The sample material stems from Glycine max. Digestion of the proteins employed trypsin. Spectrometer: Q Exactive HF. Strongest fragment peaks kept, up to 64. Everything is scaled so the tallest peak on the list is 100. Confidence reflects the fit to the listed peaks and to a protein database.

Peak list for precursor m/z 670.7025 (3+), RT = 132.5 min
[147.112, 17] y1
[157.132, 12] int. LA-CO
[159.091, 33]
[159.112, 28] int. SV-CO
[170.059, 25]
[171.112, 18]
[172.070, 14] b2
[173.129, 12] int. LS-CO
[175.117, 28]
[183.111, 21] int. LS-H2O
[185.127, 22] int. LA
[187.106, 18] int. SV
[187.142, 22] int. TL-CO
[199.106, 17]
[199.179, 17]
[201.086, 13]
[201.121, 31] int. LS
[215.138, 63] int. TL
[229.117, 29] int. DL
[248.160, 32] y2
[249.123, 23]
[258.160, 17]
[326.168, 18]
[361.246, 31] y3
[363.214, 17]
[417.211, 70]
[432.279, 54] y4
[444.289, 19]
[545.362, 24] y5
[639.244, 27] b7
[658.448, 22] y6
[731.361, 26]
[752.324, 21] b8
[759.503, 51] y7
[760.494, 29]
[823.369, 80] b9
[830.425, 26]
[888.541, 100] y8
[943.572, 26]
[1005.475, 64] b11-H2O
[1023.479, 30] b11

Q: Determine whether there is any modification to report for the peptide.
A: No, there is none to report.

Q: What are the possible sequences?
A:
1. GNAGSHDLALSVETLLALTK - 0.99